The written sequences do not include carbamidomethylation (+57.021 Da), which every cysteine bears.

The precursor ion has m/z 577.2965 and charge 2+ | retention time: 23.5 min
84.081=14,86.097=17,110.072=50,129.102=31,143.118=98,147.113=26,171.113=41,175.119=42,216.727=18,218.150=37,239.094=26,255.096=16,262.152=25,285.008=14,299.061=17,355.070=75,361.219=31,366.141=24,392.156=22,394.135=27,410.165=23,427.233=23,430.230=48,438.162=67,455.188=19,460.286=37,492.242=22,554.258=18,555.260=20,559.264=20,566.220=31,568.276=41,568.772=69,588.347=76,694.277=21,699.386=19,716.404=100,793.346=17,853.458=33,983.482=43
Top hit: AVSESLHPDAK (90%)
Theoretical neutral mass: 1152.5775 Da; Intensity explained: 31%; Cleavages seen: 4 of 10; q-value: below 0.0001; Protein match: Type II inositol 1,4,5-trisphosphate 5-phosphatase (Inpp5b, Q8K337); Residues: 405-415; Order not shown by the fragments: A1-V2, S3-H7, P8-D9
Fragment annotation:
143.118 a2
110.072 Imm-H
430.230 y4
983.482 y9
171.113 b2
218.150 y2
129.102 y1-H2O
147.113 y1
492.242 y9^2+
86.097 Imm-L/I
84.081 Imm-K-NH3

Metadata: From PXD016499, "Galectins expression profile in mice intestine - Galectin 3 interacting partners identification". The sample material stems from Mus musculus. Sample details: strain: C57BL/6; material: jejunum enterocytes. Protein cleavage by trypsin. Fragmentation: HCD.